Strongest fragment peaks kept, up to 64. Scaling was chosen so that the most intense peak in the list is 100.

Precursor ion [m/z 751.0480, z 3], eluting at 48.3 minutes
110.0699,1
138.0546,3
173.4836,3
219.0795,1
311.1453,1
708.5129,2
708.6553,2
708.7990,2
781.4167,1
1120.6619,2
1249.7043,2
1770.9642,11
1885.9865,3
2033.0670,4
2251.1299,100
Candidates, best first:
- AM[Oxidation]FDPLSSHEGASAVVRPKVH | probable, 90%
Molecular formula: C98H155N29O30S | Error: +0.3 ppm | Matched intensity: 90% | Taxon: Homo sapiens | Order not fixed by the main ion series: A1-M2, P5-H9, G11-H21
Fragment assignments: [(1120.6619, "y11"), (1249.7043, "y12"), (1770.9642, "y17"), (1885.9865, "y18"), (2033.0670, "y19"), (219.0795, "b2"), (2251.1299, "p"), (110.0699, "imm(H)")]

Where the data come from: Sample source (organism): Homo sapiens. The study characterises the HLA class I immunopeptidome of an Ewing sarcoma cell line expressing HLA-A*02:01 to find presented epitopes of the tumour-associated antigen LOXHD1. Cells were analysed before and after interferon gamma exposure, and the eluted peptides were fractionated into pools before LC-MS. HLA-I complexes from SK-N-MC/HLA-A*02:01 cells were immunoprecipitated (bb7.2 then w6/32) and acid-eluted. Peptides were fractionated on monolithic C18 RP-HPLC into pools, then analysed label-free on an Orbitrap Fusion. Recorded for this sample: run type: fraction series; strain: SK-N-MC expressing HLA-A*02:01; material: cells; health: Ewing sarcoma; treatment: untreated; extract: HLA class I peptides (bb7.2 immunoprecipitation); fraction: 2. Prep note: protease digestion skipped. The instrument was Orbitrap Fusion.